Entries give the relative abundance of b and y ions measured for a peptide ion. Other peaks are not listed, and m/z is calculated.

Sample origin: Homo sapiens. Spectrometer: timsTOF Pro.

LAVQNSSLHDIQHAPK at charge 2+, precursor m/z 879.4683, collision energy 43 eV
244.166 89 y2
315.203 72 y3
412.255 57 b4
452.262 100 y4
580.320 75 y5
613.330 14 b6
693.404 32 y6
945.490 32 y8
1065.532 35 b10
1145.606 40 y10
1346.681 65 y12

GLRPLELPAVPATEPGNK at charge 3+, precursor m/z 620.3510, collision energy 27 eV
327.214 9 b3
407.209 60 y8 2+
415.230 83 y4
438.769 60 b8 2+
456.743 27 y9 2+
474.287 35 b9 2+
523.821 41 b10 2+
544.273 32 y5
572.348 44 b11 2+
645.320 14 y6
666.393 16 b6
716.357 33 y7
779.477 32 b7
813.410 100 y8
947.567 25 b9
1046.636 32 b10
1080.568 21 y11

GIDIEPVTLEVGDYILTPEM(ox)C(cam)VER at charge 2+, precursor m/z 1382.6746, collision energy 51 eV
304.162 51 y2
403.230 76 y3
528.266 59 b5
563.261 48 y4
625.319 100 b6
710.296 45 y5
724.388 29 b7
825.435 46 b8
936.391 61 y7
938.519 23 b9
1037.439 10 y8
1067.562 35 b10
1150.523 25 y9
1166.630 29 b11
1223.652 27 b12
1598.719 37 y13